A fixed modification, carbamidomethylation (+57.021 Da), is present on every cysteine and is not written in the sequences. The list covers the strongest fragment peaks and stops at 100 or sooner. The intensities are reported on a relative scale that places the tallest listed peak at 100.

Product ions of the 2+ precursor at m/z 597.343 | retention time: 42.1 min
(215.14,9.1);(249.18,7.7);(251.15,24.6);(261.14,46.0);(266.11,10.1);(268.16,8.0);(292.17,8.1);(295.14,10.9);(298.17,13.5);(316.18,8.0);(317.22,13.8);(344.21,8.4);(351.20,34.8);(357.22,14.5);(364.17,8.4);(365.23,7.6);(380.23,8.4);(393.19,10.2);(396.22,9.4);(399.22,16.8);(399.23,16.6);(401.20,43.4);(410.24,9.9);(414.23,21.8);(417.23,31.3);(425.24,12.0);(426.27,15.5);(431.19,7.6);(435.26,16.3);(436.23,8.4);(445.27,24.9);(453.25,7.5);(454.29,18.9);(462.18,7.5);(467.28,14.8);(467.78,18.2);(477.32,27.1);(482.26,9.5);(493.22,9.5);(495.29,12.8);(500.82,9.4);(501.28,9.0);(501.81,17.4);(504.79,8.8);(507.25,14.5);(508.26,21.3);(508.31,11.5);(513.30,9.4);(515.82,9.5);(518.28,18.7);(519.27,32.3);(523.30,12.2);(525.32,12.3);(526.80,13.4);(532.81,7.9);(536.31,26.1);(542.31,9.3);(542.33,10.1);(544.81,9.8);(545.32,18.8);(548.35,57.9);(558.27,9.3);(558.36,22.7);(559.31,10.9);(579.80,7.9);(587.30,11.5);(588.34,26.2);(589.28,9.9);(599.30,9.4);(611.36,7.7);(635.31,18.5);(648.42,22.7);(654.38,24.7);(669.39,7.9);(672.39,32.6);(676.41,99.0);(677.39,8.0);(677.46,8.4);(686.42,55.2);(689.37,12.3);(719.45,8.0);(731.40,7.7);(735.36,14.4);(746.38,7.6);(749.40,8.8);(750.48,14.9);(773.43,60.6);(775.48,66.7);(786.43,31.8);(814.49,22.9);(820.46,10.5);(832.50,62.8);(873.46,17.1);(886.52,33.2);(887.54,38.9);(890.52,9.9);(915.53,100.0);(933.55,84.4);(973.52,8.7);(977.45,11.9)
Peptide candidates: {"LHLLAQVGTLE": "firm, 99%"}
Calculated monoisotopic mass: 1192.6816 Da | Matched intensity: 36% | Bond coverage: 7 of 10 | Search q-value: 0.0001 | Protein: Type I secretion outer membrane protein RsaFa (rsaFa, A0A0H3C731) | Taxon: Caulobacter vibrioides | Specificity: one end was not made by the enzyme | Stretches of unproven order: L1-H2, L10-E11
Peaks accounted for:
mz,ion
251.15,b2+
261.14,y2+
401.20,y4-H2O+
426.27,internal LLAQ
467.28,b9++
477.32,b4+
518.28,y5+
548.35,b5+
588.34,p-H2O++
676.41,b6+
775.48,b7+
814.49,b8-H2O+
832.50,b8+
915.53,b9-H2O+
933.55,b9+

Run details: Material from Caulobacter vibrioides NA1000 was analysed. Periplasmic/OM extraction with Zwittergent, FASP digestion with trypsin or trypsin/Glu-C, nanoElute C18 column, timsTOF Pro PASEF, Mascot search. Conditions of this sample: strain: NA1000; medium: PYE. The sample was digested using trypsin. What were the spectra measured on? timsTOF Pro.